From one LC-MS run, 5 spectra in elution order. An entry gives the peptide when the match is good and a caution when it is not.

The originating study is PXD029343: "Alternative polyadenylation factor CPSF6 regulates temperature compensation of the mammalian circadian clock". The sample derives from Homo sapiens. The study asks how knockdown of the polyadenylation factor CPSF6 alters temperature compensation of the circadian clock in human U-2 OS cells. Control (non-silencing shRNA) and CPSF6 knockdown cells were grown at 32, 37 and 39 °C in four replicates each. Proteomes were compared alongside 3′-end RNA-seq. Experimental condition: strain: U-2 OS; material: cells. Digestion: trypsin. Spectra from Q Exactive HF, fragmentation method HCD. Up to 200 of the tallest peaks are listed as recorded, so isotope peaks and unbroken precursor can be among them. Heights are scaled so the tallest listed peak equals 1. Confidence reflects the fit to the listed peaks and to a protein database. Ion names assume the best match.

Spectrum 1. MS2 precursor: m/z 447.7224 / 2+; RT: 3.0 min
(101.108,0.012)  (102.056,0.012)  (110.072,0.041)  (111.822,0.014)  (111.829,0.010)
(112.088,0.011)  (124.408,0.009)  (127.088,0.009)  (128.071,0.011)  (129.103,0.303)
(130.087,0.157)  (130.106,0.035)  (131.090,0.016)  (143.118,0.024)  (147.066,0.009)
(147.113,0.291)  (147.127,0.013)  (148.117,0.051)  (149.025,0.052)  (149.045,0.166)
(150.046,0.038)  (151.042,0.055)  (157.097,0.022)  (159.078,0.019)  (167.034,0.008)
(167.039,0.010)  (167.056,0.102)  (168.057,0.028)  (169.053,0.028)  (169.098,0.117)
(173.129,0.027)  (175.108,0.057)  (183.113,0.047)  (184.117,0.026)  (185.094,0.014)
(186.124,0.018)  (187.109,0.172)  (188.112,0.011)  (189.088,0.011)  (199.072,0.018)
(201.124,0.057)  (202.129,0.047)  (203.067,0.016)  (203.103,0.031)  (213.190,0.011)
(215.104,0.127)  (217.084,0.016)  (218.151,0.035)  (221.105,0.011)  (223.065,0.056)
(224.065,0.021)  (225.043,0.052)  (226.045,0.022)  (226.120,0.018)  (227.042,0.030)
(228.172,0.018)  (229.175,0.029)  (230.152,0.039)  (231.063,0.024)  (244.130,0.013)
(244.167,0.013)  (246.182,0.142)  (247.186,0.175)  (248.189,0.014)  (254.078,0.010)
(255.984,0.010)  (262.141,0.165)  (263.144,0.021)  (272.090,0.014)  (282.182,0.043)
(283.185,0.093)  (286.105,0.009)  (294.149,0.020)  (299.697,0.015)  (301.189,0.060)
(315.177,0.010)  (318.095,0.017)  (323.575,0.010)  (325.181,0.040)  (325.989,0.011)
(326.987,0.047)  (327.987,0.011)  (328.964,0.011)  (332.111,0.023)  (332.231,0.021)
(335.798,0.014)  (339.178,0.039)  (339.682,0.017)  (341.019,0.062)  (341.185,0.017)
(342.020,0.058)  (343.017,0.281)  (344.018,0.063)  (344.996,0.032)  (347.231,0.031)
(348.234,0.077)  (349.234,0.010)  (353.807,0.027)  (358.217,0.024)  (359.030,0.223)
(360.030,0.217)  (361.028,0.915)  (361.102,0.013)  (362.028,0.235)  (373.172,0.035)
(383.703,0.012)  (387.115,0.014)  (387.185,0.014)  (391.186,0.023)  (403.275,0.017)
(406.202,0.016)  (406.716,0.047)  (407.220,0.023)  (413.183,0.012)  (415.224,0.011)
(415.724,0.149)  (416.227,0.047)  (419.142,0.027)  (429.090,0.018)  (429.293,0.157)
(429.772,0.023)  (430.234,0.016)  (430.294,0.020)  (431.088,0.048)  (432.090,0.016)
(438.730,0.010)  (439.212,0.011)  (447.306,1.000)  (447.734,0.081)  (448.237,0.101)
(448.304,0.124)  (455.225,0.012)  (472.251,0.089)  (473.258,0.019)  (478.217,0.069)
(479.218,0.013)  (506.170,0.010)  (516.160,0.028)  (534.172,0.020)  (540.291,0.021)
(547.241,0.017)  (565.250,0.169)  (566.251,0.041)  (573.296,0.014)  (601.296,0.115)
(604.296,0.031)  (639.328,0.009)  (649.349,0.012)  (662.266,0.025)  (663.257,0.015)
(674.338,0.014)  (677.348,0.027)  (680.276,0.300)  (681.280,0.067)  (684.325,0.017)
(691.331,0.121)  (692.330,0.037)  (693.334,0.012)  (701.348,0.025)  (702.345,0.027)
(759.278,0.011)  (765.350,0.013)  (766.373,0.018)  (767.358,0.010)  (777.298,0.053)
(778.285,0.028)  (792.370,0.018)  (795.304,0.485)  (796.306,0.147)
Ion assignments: 147.113 [y1 +K] | 244.167 [y2 +P] | 301.189 [y3 +G] | 604.296 [y6 +STD] | 691.331 [y7 +S] | 792.370 [y8 +T] | 203.103 [b2 +TT] | 478.217 [b5 +SST] | 129.103 [y1-H2O] | 130.087 [y1-NH3] | 185.094 [b2-H2O] | 175.108 [a2] | 262.141 [a3] | 101.108 [imm. K] | 130.106 [y1-H2O M+1] | 131.090 [y1-NH3 M+1] | 148.117 [y1 M+1] | 263.144 [a3 M+1] | 479.218 [b5 M+1] | 692.330 [y7 M+1] | 693.334 [y7 M+2]
Candidates:
1) TTSSTDGPK picked at isotope +1 (confidence 75%)

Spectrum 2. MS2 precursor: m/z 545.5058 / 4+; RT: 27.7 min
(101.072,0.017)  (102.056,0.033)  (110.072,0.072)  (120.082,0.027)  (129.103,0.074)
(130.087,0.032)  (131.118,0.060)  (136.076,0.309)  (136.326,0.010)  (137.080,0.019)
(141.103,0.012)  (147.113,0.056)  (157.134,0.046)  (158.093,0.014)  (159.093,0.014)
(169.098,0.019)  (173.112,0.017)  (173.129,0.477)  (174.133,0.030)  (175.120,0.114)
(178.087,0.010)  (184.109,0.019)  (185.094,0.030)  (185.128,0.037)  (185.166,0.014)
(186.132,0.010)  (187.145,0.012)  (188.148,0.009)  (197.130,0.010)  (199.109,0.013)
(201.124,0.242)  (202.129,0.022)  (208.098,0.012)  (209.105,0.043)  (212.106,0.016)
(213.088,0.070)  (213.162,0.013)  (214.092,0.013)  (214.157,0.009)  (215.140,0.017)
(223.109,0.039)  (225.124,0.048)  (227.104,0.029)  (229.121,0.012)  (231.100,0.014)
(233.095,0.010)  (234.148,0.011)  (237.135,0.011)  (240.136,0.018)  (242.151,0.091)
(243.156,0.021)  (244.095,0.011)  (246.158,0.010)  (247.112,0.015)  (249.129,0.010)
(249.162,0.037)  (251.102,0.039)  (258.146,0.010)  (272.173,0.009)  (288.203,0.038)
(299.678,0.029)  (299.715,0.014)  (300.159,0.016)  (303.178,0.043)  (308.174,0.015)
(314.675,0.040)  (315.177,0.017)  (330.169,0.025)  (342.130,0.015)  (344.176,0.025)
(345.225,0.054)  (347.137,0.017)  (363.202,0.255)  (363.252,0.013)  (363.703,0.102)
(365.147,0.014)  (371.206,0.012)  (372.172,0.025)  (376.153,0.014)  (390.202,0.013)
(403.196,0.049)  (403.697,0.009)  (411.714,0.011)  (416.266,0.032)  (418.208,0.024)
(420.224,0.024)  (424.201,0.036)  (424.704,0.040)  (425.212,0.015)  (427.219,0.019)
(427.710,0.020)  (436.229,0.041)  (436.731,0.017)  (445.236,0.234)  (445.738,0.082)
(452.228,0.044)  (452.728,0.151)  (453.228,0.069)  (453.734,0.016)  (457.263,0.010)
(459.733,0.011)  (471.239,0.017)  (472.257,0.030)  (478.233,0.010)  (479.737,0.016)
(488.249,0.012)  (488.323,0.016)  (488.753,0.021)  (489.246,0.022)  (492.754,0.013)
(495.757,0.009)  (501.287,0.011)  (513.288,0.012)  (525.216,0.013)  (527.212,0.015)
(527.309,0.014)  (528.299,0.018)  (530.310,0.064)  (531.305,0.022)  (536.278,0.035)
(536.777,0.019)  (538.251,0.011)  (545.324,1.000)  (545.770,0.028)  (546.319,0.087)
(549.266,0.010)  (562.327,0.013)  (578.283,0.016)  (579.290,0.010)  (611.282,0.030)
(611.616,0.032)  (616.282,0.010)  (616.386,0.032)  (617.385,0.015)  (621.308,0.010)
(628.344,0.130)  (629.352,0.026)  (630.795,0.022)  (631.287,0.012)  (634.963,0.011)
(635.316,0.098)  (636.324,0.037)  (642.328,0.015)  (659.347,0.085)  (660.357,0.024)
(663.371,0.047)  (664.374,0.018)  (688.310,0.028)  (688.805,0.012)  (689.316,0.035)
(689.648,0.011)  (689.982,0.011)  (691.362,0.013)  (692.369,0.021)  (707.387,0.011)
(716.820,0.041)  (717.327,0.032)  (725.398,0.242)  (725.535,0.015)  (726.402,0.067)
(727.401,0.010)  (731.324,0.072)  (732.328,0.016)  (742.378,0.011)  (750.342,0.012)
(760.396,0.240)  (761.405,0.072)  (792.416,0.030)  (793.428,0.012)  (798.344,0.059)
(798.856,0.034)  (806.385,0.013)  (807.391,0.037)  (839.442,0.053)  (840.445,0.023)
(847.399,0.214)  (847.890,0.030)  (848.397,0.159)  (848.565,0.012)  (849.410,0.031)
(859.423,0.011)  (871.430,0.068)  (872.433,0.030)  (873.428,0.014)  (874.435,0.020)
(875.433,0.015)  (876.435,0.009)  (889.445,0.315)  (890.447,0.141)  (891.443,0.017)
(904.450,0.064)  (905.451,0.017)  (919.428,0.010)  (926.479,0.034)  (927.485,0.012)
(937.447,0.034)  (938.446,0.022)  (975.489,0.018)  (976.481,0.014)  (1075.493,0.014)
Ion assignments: 147.113 [y1 +K] | 390.202 [y3 +NE] | 731.324 [y6 +PDE] | 859.423 [y7 +K] | 1075.493 [y9 +SE] | 538.251 [y9++] | 630.795 [y11++ +GQ] | 688.310 [y12++ +N(deam)] | 716.820 [y13++ +G] | 798.344 [y14++ +Y] | 847.890 [y15++ +V] | 611.282 [y16+++ +H] | 634.963 [y17+++ +A] | 689.316 [y18+++ +Y] | 919.428 [b8] | 129.103 [y1-H2O] | 130.087 [y1-NH3] | 258.146 [y2-H2O] | 479.737 [b9-H2O++] | 249.162 [a2] | 891.443 [a8] | 101.072 [imm. Q] | 102.056 [imm. E] | 110.072 [imm. H] | 136.076 [imm. Y] | 137.080 [imm. Y M+1] | 611.616 [y16+++ M+1] | 689.648 [y18+++ M+1] | 689.982 [y18+++ M+2] | 717.327 [y13++ M+1] | 732.328 [y6 M+1]
Candidates:
1) LYAHVYGN(deam)GQSEKPDENEK (confidence 60%)

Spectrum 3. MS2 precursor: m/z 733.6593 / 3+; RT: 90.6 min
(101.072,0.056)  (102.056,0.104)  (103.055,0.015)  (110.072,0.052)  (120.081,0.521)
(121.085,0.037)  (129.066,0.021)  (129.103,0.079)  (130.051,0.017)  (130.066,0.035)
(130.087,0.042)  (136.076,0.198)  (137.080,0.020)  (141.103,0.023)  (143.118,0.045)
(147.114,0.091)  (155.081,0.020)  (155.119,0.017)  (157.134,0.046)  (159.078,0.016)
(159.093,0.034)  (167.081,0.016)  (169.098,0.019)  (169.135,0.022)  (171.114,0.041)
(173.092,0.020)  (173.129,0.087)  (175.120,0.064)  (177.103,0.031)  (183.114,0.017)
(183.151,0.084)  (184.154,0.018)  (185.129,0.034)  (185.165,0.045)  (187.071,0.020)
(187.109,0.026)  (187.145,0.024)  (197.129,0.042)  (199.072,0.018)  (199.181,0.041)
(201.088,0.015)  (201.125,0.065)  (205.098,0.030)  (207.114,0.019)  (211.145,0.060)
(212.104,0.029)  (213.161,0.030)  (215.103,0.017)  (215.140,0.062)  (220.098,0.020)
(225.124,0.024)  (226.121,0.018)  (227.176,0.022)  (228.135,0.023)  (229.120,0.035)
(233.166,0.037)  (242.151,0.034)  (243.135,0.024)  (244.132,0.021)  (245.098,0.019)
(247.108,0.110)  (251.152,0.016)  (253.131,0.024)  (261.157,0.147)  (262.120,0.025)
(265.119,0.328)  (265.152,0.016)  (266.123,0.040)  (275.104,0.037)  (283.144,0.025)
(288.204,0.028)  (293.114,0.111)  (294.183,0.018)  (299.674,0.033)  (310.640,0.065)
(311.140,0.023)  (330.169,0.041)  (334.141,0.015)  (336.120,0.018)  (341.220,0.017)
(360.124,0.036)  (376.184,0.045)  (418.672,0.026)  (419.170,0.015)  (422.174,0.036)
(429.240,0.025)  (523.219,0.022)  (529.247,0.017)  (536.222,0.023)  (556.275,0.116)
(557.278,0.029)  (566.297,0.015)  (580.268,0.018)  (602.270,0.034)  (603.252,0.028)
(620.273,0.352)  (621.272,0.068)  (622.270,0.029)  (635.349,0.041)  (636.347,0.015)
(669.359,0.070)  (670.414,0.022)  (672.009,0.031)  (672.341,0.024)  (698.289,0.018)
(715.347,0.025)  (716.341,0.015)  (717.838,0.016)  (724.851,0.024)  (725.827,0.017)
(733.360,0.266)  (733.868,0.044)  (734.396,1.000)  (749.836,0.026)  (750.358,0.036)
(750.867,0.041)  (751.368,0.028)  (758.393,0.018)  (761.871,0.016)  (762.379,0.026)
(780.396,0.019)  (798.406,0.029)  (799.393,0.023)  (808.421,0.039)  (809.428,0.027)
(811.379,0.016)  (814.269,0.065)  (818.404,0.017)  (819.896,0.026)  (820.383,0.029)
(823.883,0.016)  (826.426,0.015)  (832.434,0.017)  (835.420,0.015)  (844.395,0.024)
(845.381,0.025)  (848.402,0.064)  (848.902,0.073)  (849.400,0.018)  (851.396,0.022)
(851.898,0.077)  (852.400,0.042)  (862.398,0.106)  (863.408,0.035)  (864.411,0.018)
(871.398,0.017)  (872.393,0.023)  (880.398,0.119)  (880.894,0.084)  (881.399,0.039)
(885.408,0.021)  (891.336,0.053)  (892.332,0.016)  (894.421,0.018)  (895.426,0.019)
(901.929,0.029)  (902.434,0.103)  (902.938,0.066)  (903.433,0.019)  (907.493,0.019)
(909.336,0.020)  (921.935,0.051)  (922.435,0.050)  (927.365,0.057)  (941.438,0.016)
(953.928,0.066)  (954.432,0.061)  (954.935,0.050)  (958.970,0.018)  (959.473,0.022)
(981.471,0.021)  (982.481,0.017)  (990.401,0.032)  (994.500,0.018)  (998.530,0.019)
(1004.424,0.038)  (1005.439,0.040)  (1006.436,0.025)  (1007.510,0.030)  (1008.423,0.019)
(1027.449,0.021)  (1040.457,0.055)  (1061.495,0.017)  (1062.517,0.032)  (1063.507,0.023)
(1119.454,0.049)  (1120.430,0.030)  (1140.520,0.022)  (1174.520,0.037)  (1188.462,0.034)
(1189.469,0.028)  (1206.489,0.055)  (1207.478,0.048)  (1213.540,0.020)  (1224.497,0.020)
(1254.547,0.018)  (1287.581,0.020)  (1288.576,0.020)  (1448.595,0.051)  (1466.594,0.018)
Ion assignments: 147.114 [y1 +K] | 261.157 [y2 +N] | 376.184 [y3 +D] | 523.219 [y4 +M(ox)] | 620.273 [y5 +P] | 310.640 [y5++] | 862.398 [y7 +EL] | 1062.517 [y9 +SI] | 749.836 [y13++] | 880.398 [y16++ +GGF] | 953.928 [y17++ +F] | 293.114 [b2 +EY] | 909.336 [b8] | 1224.497 [b11 +VES] | 129.103 [y1-H2O] | 130.087 [y1-NH3] | 244.132 [y2-NH3] | 556.275 [y5-CH4SO] | 603.252 [y5-NH3] | 669.359 [y6-CH4SO] | 715.347 [y6-H2O] | 798.406 [y7-CH4SO] | 844.395 [y7-H2O] | 845.381 [y7-NH3] | 717.838 [y13-CH4SO++] | 848.402 [y16-CH4SO++] | 871.398 [y16-H2O++] | 921.935 [y17-CH4SO++] | 275.104 [b2-H2O] | 422.174 [b3-H2O] | 891.336 [b8-H2O] | 990.401 [b9-H2O] | 1448.595 [b13-H2O] | 102.056 [a1] | 265.119 [a2] | 173.129 [SI-CO internal] | 177.103 [FG-CO internal] | 183.114 [SI-H2O internal] | 183.151 [LP-CO internal] | 201.125 [SI internal] | 205.098 [FG internal] | 211.145 [LP internal] | 215.140 [IE-CO internal] | 225.124 [IE-H2O internal] | 229.120 [VE internal] | 243.135 [IE internal] | 245.098 [PM(ox) internal] | 262.120 [FGG internal] | 283.144 [YF-CO internal] | 311.140 [YF internal] | 330.169 [ESI internal] | 360.124 [PM(ox)D internal] | 120.081 [imm. F] | 136.076 [imm. Y] | 121.085 [imm. F M+1] | 137.080 [imm. Y M+1] | 184.154 [LP-CO internal M+1] | 266.123 [a2 M+1] | 557.278 [y5-CH4SO M+1] | 621.272 [y5 M+1] | 622.270 [y5 M+2] | 848.902 [y16-CH4SO++ M+1] | 849.400 [y16-CH4SO++ M+2] | 863.408 [y7 M+1] | 864.411 [y7 M+2] | 880.894 [y16++ M+1] | 881.399 [y16++ M+2] | 892.332 [b8-H2O M+1] | 922.435 [y17-CH4SO++ M+1] | 954.432 [y17++ M+1] | 954.935 [y17++ M+2]
Candidates:
1) EYFGGFGEVESIELPM(ox)DNK with a sodium ion in place of a proton (+21.982 Da) (unlocalised) (confidence 90%)

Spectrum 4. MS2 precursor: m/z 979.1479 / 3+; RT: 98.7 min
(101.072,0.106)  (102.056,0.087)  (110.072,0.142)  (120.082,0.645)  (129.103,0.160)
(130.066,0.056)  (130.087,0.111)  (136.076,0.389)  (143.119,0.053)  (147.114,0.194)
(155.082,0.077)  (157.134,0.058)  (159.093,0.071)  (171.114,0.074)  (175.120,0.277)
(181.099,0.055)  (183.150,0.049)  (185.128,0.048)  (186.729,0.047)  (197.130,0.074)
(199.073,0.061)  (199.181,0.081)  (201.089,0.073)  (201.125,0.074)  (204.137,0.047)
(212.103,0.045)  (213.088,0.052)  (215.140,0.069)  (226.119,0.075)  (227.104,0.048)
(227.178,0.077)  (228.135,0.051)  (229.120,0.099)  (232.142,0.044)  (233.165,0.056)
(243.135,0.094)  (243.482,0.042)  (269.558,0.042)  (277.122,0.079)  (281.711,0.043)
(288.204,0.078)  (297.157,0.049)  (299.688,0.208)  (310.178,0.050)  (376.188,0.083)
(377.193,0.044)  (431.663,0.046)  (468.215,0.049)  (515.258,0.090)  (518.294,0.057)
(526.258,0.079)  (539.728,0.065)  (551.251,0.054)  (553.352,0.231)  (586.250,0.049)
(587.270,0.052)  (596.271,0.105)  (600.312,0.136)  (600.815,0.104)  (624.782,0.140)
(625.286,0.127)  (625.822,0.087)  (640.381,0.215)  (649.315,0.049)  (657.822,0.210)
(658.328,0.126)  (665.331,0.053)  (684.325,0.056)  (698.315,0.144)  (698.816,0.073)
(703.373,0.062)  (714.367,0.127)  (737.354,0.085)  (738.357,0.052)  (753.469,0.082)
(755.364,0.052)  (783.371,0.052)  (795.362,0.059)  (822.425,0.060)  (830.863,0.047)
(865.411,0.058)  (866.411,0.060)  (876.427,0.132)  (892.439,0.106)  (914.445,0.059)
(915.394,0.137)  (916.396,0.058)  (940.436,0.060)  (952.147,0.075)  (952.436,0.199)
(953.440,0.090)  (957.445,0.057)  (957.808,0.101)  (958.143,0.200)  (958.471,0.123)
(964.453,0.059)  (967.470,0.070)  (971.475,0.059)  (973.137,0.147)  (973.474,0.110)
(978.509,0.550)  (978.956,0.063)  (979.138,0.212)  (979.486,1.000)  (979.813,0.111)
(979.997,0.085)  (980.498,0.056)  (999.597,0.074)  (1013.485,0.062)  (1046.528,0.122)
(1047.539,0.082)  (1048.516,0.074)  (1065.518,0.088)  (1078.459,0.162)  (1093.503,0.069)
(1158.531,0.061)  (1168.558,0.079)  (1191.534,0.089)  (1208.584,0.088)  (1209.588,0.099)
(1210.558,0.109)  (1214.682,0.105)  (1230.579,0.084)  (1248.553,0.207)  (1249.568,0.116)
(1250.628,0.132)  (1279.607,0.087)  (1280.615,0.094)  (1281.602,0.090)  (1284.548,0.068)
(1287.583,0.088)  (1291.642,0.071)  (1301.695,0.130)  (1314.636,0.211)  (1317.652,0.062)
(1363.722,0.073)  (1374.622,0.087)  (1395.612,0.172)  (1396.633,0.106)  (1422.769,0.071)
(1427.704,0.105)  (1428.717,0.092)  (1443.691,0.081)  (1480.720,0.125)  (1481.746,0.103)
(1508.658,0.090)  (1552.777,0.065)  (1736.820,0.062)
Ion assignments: 147.114 [y1 +K] | 892.439 [y7] | 515.258 [y8++ +H] | 600.312 [y10++ +GL] | 1314.636 [y11 +N(deam)] | 657.822 [y11++] | 714.367 [y12++ +L] | 915.394 [b8] | 1078.459 [b9 +Y] | 539.728 [b9++] | 1191.534 [b10 +L] | 596.271 [b10++] | 1248.553 [b11 +G] | 624.782 [b11++] | 1395.612 [b12 +F] | 698.315 [b12++] | 1736.820 [b15 +ILN(deam)] | 1281.602 [b22++] | 129.103 [y1-H2O] | 130.087 [y1-NH3] | 625.822 [y11-CH4SO++] | 649.315 [y11-NH3++] | 1363.722 [y12-CH4SO] | 587.270 [b10-H2O++] | 1013.485 [b18-H2O++] | 957.808 [prec-CH4SO+++] | 973.137 [prec-H2O+++] | 101.072 [imm. Q] | 102.056 [imm. E] | 110.072 [imm. H] | 120.082 [imm. F] | 136.076 [imm. Y] | 600.815 [y10++ M+1] | 625.286 [b11++ M+1] | 658.328 [y11++ M+1] | 698.816 [b12++ M+1] | 916.396 [b8 M+1] | 958.143 [prec-CH4SO+++ M+1] | 958.471 [prec-CH4SO+++ M+2] | 973.474 [prec-H2O+++ M+1]
Candidates:
1) GRQEDAEEYLGFILN(deam)GLHEEM(ox)LNLK (confidence 99%)
Mass error: +5.1 ppm | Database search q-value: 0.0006

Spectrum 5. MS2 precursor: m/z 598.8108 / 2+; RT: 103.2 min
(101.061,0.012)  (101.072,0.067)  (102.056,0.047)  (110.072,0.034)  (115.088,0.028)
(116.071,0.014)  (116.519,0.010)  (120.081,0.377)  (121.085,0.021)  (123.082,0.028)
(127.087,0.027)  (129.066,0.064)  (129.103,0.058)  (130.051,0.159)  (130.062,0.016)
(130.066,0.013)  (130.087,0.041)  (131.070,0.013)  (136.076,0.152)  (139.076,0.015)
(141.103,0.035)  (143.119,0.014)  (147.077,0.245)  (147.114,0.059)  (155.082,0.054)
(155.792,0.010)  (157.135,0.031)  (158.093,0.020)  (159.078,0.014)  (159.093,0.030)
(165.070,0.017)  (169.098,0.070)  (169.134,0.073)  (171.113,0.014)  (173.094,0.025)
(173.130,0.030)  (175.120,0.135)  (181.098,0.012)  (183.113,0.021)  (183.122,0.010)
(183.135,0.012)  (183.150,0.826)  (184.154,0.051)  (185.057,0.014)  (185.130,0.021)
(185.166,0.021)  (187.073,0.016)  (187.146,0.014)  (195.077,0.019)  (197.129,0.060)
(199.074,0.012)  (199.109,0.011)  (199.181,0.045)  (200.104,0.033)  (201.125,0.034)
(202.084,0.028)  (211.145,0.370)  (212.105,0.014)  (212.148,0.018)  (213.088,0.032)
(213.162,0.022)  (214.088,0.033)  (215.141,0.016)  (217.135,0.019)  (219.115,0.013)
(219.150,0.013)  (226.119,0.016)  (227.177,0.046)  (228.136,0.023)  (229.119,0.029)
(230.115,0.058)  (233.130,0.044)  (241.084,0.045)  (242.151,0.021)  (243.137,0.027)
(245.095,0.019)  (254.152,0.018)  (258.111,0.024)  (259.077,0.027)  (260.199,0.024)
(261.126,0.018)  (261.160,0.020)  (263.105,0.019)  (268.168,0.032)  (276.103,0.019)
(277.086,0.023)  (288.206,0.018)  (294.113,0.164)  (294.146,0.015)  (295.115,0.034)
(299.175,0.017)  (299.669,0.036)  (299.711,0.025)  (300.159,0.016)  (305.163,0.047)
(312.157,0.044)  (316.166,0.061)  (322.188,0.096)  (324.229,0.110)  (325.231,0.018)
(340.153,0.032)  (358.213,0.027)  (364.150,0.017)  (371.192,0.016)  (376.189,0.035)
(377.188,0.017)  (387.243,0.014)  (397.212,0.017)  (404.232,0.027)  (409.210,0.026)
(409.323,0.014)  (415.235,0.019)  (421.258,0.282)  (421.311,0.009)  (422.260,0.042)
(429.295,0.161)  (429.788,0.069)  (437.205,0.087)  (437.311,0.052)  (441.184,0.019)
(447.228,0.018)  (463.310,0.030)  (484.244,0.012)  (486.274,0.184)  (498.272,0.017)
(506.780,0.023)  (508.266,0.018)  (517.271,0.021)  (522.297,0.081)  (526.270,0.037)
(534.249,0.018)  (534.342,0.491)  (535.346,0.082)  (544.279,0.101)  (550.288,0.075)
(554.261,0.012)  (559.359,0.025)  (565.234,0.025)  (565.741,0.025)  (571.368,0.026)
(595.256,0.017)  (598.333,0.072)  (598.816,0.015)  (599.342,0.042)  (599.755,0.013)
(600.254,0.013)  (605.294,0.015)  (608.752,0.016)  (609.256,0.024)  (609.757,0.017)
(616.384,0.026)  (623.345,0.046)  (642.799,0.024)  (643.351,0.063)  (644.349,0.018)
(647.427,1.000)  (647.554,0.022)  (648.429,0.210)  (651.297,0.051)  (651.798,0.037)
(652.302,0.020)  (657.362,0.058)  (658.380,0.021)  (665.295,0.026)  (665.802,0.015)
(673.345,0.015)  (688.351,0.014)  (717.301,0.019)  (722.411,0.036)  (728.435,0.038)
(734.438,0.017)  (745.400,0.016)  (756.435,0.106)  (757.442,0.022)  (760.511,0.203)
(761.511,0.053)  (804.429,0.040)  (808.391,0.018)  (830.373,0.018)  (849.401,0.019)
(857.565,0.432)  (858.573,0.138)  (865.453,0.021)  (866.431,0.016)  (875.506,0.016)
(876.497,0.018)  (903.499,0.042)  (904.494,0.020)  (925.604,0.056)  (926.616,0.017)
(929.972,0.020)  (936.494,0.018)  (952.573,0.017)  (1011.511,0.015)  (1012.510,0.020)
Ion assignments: 147.077 [y1 +Q] | 294.113 [y2 +M(ox)] | 441.184 [y3 +F] | 554.261 [y4 +L] | 197.129 [b2 +VP] | 268.168 [b3 +A] | 415.235 [b4 +F] | 643.351 [b6 +LD] | 756.435 [b7 +L] | 903.499 [b8 +F] | 129.066 [y1-H2O] | 130.051 [y1-NH3] | 230.115 [y2-CH4SO] | 276.103 [y2-H2O] | 277.086 [y2-NH3] | 605.294 [y5-CH4SO] | 865.453 [y7-CH4SO] | 936.494 [y8-CH4SO] | 169.134 [a2] | 387.243 [a4] | 728.435 [a7] | 875.506 [a8] | 101.072 [imm. Q] | 120.081 [imm. F] | 121.085 [imm. F M+1] | 295.115 [y2 M+1] | 644.349 [b6 M+1] | 757.442 [b7 M+1] | 904.494 [b8 M+1]
Candidates:
1) VPAFLDLFM(ox)Q (confidence 65%)